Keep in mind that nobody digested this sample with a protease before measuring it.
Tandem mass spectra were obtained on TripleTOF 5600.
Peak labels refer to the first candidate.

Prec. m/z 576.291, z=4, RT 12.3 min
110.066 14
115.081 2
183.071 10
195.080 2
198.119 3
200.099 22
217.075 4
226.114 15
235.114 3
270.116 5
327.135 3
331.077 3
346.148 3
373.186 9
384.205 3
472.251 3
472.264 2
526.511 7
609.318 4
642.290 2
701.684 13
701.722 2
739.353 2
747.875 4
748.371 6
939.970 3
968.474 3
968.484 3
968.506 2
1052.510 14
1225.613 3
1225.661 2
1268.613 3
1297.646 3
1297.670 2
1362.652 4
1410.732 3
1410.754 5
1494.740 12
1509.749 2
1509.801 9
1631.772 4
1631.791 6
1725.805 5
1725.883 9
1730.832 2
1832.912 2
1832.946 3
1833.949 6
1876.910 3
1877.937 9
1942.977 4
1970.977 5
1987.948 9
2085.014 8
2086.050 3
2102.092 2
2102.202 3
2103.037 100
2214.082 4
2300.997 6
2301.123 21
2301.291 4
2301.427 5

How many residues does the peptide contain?
Residue count: 20.

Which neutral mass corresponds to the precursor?
It is 2301.135 Da, since (m/z − 1.00728) × 4 gives that value.

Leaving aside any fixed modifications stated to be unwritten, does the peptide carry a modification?
No modification to report.

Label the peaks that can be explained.
y_2 +HN = 270.116 | y_3 +G = 327.135 | y_6 +DLS = 642.290 | y_11 = 1268.613 | y_13 +PE = 1494.740 | y_13^2 = 747.875 | y_14 +H = 1631.772 | y_15 +V = 1730.832 | y_16 +F = 1877.937 | y_18 +PQ = 2103.037 | y_18^3 = 701.684 | y_18^4 = 526.511 | b_2 +AQ = 200.099 | b_12^3 = 472.251 | y_13-17^2 = 739.353 | y_17-18 = 1987.948 | y_18-18 = 2085.014 | y_18-17 = 2086.050 | y_19-17 = 2214.082 | b_2-17 = 183.071 | SF internal = 235.114 | PQF internal = 373.186 | FVH internal = 384.205 | PQFV internal = 472.264 | PQFVH internal = 609.318 | y_13^2 13C = 748.371

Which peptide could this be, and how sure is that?
AQPQFVHPEHRSFVDLSGHN (firm)